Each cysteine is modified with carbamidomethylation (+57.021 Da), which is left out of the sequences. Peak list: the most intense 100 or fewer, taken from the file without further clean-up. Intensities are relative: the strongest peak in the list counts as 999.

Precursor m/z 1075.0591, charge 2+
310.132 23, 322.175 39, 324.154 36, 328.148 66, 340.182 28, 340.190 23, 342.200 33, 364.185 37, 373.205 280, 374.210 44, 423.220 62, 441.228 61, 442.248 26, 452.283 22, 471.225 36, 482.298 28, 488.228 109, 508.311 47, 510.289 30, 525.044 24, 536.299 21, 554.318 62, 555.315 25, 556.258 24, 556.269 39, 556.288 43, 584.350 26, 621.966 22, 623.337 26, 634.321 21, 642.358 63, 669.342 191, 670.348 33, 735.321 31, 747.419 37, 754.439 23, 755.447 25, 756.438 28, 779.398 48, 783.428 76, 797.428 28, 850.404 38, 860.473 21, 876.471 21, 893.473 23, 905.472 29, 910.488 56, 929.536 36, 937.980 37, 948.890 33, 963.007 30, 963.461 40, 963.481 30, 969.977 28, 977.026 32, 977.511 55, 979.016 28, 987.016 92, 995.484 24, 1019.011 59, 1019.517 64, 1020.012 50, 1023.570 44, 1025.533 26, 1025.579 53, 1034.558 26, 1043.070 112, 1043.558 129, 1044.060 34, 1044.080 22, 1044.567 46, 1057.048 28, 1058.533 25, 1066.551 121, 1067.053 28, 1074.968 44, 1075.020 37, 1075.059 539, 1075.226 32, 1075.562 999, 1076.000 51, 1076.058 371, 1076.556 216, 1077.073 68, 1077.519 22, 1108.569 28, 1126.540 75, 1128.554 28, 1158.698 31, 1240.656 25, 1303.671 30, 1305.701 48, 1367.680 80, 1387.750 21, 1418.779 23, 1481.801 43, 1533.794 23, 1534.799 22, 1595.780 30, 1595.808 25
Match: LPETIDLGALYLSM(ox)KDPEK (high)
Modifications: oxidation on M14; Formula: C96H157N21O32S; Precursor error: +0.6 ppm; Intensity explained: 60%; Backbone bonds with an ion: 13 of 18; Source protein: Pleckstrin (Plek, Q9JHK5); Neutral mass: 2148.104 Da
Fragment annotation: b3-H2O = 322.175 | internal PET = 328.148 | b3 = 340.190 | internal IDL = 342.200 | internal YLS = 364.185 | y3 = 373.205 | y3 iso1 = 374.210 | b4-H2O = 423.220 | b4 = 441.228 | y4 = 488.228 | b5-H2O = 536.299 | b5 = 554.318 | internal PETID = 556.258 | b6 = 669.342 | b6 iso1 = 670.348 | y7 = 850.404 | y16++ = 905.472 | b9 = 910.488 | y8 = 963.481 | y17++ = 969.977 | b10 = 1023.570 | precursor-NH3++ = 1066.551 | precursor-NH3++ iso1 = 1067.053 | precursor++ = 1075.059 | precursor++ iso1 = 1075.562 | precursor++ iso2 = 1076.058 | precursor++ iso3 = 1076.556 | y9 = 1126.540 | y12 = 1367.680 | b14 = 1533.794 | b14 iso1 = 1534.799 | y14 = 1595.808

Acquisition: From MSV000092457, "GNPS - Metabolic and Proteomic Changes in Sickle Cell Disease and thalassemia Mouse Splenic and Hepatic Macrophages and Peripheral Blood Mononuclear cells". Organism of origin: Mus musculus. The study asks how macrophage metabolism and proteome are reprogrammed in two mouse models of beta-globin disorders: Berkeley sickle cell mice (Berk-ss) and beta-thalassemia mice (Hbbth3/+). Both are compared with background C57BL6/J mice. Spleen macrophages, liver macrophages and peripheral blood mononuclear cells were profiled by metabolomics and proteomics. Conditions of this sample: material: spleen macrophages; health: beta-thalassemia; genotype: Hbbth3/+ (heterozygous beta1/beta2 globin deletion). Proteins were subjected to digestion with trypsin. What were the spectra measured on? timsTOF Pro 2.